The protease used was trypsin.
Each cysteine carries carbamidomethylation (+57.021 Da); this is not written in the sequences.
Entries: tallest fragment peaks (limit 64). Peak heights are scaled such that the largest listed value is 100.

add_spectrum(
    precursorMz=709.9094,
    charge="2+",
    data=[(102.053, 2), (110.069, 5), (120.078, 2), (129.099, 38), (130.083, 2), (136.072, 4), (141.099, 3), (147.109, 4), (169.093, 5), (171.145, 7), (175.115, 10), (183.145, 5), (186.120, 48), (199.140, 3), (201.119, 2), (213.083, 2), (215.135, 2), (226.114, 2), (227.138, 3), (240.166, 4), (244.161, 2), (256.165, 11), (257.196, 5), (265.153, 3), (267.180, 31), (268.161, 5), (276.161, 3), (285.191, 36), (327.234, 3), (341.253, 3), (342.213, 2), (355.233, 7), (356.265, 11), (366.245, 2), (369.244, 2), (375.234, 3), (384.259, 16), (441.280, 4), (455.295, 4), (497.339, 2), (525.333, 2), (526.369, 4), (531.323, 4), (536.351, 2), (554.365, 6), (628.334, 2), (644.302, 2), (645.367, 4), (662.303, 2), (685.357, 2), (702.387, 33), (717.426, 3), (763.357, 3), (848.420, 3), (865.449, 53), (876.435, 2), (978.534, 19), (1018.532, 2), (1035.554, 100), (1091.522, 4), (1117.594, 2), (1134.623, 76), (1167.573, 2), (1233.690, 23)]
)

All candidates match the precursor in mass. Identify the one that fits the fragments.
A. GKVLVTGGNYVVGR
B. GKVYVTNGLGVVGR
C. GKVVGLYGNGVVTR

GKVVGLYGNGVVTR, labeled C.

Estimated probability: 99%
Ion assignments: 256.165 (internal VVG), 257.196 (a3), 267.180 (b3-18), 285.191 (b3), 356.265 (a4), 366.245 (b4-18), 375.234 (y3), 384.259 (b4), 441.280 (b5), 526.369 (a6), 531.323 (y5), 536.351 (b6-18), 554.365 (b6), 628.334 (y6-17), 645.367 (y6), 685.357 (y7-17), 702.387 (y7), 717.426 (b7), 848.420 (y8-17), 865.449 (y8), 978.534 (y9), 1018.532 (y10-17), 1035.554 (y10), 1117.594 (y11-17), 1134.623 (y11), 1233.690 (y12)